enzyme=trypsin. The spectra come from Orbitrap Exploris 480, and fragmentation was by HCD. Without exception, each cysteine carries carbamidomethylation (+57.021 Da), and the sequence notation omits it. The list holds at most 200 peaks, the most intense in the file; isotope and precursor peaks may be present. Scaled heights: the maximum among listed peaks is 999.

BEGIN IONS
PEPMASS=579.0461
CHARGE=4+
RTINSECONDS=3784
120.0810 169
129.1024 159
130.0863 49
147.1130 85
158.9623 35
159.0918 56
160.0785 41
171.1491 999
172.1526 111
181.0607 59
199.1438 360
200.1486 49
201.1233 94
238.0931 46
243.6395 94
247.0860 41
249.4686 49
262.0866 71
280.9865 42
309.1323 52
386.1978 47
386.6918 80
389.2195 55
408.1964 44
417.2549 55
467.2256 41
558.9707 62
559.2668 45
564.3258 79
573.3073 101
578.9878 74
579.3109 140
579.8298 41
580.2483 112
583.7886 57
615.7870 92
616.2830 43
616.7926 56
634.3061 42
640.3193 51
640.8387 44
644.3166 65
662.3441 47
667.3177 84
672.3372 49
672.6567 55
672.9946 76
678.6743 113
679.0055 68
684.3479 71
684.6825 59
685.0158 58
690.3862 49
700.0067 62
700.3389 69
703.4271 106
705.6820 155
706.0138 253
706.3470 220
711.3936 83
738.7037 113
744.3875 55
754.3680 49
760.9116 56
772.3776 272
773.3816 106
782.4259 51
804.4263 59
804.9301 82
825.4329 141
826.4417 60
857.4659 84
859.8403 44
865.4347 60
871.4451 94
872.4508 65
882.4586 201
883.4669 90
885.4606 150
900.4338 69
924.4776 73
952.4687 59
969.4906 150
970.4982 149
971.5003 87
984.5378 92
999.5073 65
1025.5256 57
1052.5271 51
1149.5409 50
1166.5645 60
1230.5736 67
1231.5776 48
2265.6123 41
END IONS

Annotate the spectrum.
120.0810 = F immonium; 129.1024 = y1-H2O; 130.0863 = y1-NH3; 147.1130 = y1; 171.1491 = a2; 172.1526 = a2 13C; 199.1438 = b2; 200.1486 = b2 13C; 262.0866 = int NM[Oxidation]; 417.2549 = y3; 564.3258 = y4; 583.7886 = y10-CH4SO++; 615.7870 = y10++; 616.2830 = y10++ 13C; 672.3372 = y11++; 672.6567 = y16+++; 672.9946 = y16+++ 13C; 705.6820 = y17+++; 706.0138 = y17+++ 13C; 706.3470 = y17+++ 13C2; 711.3936 = y5; 738.7037 = y18+++; 825.4329 = y6; 826.4417 = y6 13C; 865.4347 = y7-NH3; 882.4586 = y7; 883.4669 = y7 13C; 952.4687 = y8-NH3; 969.4906 = y8; 970.4982 = y8 13C; 971.5003 = y8 13C2; 1052.5271 = y9-CH4SO; 1166.5645 = y10-CH4SO; 1230.5736 = y10; 1231.5776 = y10 13C

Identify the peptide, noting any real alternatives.
VVVVRCEQINM[Oxidation]SGNFFRNK
Confidence: firm, 99%

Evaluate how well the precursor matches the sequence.
The error is +1.5 ppm relative to the theoretical m/z of 579.0452.

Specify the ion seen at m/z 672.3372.
m/z 672.3372 = y11++; the last 11 residues (INMSGNFFRNK), charge 2+.

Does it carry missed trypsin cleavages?
2, namely after R5 and R17.

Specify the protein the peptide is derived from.
Large ribosomal subunit protein uL13 (LOC113507777, A0A7E5X019), residues 35 to 53.